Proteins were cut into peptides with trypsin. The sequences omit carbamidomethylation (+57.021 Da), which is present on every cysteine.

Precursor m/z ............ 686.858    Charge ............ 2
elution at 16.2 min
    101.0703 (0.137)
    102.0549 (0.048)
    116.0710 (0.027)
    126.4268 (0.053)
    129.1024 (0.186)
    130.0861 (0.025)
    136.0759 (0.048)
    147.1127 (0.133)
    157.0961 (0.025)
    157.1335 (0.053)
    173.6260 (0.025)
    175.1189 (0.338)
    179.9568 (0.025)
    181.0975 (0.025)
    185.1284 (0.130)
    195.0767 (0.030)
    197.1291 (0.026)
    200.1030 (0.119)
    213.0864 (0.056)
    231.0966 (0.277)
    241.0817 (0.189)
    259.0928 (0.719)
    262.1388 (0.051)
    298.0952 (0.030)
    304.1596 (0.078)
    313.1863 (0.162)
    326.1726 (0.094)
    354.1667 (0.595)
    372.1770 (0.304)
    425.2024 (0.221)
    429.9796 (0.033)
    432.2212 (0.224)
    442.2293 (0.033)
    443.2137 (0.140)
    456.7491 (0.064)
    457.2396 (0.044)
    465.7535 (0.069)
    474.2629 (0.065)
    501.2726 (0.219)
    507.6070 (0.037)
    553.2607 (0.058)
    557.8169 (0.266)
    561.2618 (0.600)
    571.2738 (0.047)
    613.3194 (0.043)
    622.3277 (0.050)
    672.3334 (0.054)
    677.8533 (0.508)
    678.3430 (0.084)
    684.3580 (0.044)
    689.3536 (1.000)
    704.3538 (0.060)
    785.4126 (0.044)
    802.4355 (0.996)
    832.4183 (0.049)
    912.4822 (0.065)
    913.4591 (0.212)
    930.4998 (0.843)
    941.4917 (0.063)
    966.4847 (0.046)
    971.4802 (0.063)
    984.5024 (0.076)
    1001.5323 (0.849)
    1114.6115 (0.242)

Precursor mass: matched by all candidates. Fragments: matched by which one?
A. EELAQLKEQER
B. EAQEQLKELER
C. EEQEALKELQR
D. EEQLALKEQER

Which one? A, EELAQLKEQER.

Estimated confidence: 99%
Fragment annotation:
y1 175.1189
y2 304.1596
y3 432.2212
y4 561.2618
y5 689.3536
y6 802.4355
y7 930.4998
y7(2+) 465.7535
y8 1001.5323
y8(2+) 501.2726
y9 1114.6115
y9(2+) 557.8169
y10(2+) 622.3277
b2 259.0928
b3 372.1770
b4 443.2137
b5 571.2738
b6 684.3580
b8 941.4917
y5-NH3 672.3334
y6-NH3 785.4126
y7-H2O 912.4822
y7-NH3 913.4591
y7-H2O(2+) 456.7491
y7-NH3(2+) 457.2396
y8-NH3 984.5024
y10-H2O(2+) 613.3194
b2-H2O 241.0817
b3-H2O 354.1667
b4-H2O 425.2024
b5-H2O 553.2607
a1 102.0549
a2 231.0966
p-H2O(2+) 677.8533
p-NH3(2+) 678.3430
int(LA-CO) 157.1335
int(LA) 185.1284
int(AQ) 200.1030
int(LAQ) 313.1863
int(ELAQ) 442.2293
immonium Q 101.0703